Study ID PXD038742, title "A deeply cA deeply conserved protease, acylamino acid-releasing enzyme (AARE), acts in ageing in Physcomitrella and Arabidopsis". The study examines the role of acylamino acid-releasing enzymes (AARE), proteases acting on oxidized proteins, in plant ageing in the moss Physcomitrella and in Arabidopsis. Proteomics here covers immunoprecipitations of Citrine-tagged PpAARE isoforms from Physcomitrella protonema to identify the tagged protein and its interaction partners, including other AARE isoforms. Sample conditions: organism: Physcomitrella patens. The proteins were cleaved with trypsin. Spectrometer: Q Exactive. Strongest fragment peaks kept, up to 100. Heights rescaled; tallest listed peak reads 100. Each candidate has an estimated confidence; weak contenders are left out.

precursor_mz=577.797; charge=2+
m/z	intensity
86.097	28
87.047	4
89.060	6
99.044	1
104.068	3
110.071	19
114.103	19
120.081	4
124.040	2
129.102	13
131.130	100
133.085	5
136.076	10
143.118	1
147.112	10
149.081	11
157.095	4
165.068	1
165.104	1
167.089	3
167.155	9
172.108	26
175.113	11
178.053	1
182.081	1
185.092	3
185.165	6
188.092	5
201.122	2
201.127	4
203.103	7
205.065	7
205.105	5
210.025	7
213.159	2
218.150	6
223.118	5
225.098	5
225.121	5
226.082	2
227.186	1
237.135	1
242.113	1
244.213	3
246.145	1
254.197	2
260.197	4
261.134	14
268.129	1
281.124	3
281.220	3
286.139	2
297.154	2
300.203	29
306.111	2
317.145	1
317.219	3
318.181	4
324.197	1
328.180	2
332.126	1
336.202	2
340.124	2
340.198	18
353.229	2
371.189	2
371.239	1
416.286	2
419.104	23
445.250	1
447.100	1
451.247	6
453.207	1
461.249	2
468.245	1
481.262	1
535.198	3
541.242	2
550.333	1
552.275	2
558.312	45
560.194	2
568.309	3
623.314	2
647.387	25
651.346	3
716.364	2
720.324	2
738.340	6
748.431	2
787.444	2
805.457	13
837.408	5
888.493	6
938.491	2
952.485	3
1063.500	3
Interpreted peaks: y1 182.081; y4 550.333; y5 647.387; y5^2 324.197; y6 748.431; y7 805.457; y8 952.485; b2 203.103; y7-H2O 787.444; y8-CH4SO 888.493; b2-H2O 185.092; b3-CH4SO 286.139; b3-H2O 332.126; immonium L/I 86.097; immonium Y 136.076
Hits: {"TTM[Oxidation]GTPVRIY": "99%"}
Modifications: oxidation on M3
Calculated mass: 1153.5801 Da
Intensity explained: 16%
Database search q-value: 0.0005
Precursor neutral mass: 1153.579 Da
Residues the ladder does not order: V7-I9